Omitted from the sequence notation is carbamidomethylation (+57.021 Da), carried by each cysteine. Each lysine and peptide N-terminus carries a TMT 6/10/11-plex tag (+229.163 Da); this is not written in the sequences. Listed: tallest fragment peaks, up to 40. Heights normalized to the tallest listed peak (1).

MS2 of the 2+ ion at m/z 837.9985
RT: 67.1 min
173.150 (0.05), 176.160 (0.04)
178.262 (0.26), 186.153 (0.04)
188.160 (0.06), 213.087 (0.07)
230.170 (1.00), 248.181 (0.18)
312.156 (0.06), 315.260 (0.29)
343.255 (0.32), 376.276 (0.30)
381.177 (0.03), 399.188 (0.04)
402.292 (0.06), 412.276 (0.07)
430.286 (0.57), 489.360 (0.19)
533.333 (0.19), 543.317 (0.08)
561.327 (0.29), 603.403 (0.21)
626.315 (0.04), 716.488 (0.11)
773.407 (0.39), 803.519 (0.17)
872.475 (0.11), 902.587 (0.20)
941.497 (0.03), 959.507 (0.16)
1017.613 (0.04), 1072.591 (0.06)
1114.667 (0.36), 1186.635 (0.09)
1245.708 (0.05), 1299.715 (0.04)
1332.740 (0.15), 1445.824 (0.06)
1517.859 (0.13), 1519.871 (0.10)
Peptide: ISMPDVSLNLK - 0.99
Elemental formula: C69[13C]8H133N15[15N]2O21S; Precursor error: +2.0 ppm; Protein match: Neuroblast differentiation-associated protein AHNAK isoform X20 (Ahnak, A0A9J7GVT0); Residues: 1577-1587; Organism: Cricetulus griseus; Precursor neutral mass: 1673.982 Da
Fragment assignments: 376.276: y1 +K, 489.360: y2 +L, 603.403: y3 +N, 716.488: y4 +L, 803.519: y5 +S, 902.587: y6 +V, 1017.613: y7 +D, 1114.667: y8 +P, 1245.708: y9 +M, 1332.740: y10 +S, 343.255: b1 +I, 430.286: b2 +S, 561.327: b3 +M, 773.407: b5 +PD, 872.475: b6 +V, 959.507: b7 +S, 1072.591: b8 +L, 1186.635: b9 +N, 1299.715: b10 +L, 412.276: b2-H2O, 543.317: b3-H2O, 941.497: b7-H2O, 315.260: a1, 402.292: a2, 533.333: a3, 213.087: PD internal, 312.156: PDV internal, 399.188: PDVS internal, 626.315: PDVSLN internal, 230.170: whole tag

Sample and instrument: Organism(s): Cricetulus griseus. Conditions of this sample: tmt channels: CHO-K1-IgG cells, CHL-YN-IgG cells, lung tissue (triplicates); fraction: 24. Digestion of the proteins employed trypsin. Setup: Orbitrap Fusion Lumos, HCD.